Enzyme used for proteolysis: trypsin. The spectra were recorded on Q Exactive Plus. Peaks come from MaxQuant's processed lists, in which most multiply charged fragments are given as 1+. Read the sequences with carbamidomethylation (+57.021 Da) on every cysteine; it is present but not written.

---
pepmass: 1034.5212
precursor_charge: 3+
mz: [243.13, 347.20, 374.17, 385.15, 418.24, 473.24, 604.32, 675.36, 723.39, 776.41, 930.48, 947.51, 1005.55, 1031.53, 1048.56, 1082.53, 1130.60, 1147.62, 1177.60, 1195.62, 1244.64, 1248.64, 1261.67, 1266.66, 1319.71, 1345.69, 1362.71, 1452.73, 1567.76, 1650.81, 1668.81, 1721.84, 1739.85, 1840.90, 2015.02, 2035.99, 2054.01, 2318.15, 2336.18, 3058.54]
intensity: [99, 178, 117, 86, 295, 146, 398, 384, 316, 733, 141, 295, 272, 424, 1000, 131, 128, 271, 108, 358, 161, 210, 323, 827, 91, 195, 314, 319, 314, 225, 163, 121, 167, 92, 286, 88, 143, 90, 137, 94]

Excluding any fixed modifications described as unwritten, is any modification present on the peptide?
Modified: yes (carbamylation on K20).

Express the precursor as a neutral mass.
Neutral mass = 3 × (m/z − 1.00728) = 3100.542 Da.

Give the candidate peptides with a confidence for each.
ELMVIHPDFLAWDTATNVTK[+43.0058]TAWATAR
Match confidence: 90%

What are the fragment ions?
243.13: b2
347.20: y3
374.17: b3
418.24: y4
473.24: b4
604.32: y5
675.36: y6
723.39: b6
776.41: y7
930.48: y8-NH3
947.51: y8
1031.53: y9-NH3
1048.56: y9
1082.53: b9
1130.60: y10-NH3
1147.62: y10
1177.60: b10-H2O
1195.62: b10
1244.64: y11-NH3
1248.64: b11-H2O
1261.67: y11
1266.66: b11
1345.69: y12-NH3
1362.71: y12
1452.73: b12
1567.76: b13
1650.81: b14-H2O
1668.81: b14
1721.84: b15-H2O
1739.85: b15
1840.90: b16
2035.99: b18-H2O
2054.01: b18